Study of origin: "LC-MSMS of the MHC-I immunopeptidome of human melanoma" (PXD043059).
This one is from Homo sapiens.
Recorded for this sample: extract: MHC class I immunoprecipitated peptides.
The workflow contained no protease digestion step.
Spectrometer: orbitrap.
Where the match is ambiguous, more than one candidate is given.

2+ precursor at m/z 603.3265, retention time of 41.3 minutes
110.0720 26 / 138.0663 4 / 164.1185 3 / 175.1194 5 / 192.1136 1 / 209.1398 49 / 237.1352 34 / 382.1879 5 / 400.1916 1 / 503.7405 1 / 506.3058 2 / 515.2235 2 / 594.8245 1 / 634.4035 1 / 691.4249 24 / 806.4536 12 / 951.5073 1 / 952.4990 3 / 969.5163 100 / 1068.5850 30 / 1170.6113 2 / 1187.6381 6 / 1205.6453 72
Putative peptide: HVYDGKFLAR (secure, 99%)
Modifications: none
Precursor mass error: +2.6 ppm
Explained intensity: 95%
Protein: Cholinesterase (BCHE, P06276)
Order taken from the database: F7-A9
Fragment annotation: 175.1194 y1 | 506.3058 y4 | 634.4035 y5 | 691.4249 y6 | 806.4536 y7 | 969.5163 y8 | 1068.5850 y9 | 237.1352 b2 | 515.2235 b4 | 951.5073 y8-H2O | 952.4990 y8-NH3 | 382.1879 b3-H2O | 209.1398 a2 | 1205.6453 parent | 110.0720 Imm-H